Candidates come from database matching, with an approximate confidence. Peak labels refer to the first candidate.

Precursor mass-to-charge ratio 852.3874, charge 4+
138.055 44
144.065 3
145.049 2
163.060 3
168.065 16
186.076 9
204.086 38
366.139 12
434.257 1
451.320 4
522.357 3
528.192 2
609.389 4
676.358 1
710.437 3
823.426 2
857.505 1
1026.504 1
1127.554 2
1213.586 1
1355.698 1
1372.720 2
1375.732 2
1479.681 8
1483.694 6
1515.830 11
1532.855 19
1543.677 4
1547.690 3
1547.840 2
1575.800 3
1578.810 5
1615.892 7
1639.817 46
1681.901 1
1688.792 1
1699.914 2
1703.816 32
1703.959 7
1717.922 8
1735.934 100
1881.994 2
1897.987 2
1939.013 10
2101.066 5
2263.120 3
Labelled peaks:
- 451.320: y1+ +K[TMTpro]
- 522.357: y2+ +A
- 609.389: y3+ +S
- 710.437: y4+ +T
- 857.505: y5+ +F
- 434.257: b1+ +[TMTpro]-E
- 676.358: b3+ +QN
- 823.426: b4+ +F
- 138.055: HexNAc fragment oxonium
- 144.065: HexNAc fragment oxonium
- 168.065: HexNAc-2H2O oxonium
- 186.076: HexNAc-H2O oxonium
- 204.086: HexNAc oxonium
- 366.139: HexHexNAc oxonium
- 528.192: Hex2HexNAc oxonium
- 1532.855: Y0+
- 1735.934: Y1+
- 1881.994: Y1+Fuc+
- 1939.013: Y2+
- 2101.066: Y3+
- 2263.120: Y4+
Candidate: [TMTpro]-EQNFTSAK[TMTpro], glycosylated (about 1874 Da of glycan, composition uncertain)
Estimated probability: 0.90
Observed mass: 3405.520 Da

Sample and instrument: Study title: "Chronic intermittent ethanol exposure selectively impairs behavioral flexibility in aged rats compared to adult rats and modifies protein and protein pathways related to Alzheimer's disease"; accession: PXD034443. The origin of the sample is Rattus norvegicus. Sample conditions: material: hippocampus; time: aged (70 weeks old at start); tmt mix: ethanol gavage and water gavage rats; fraction: 21. Proteolysis: trypsin. Instrument = Q Exactive HF.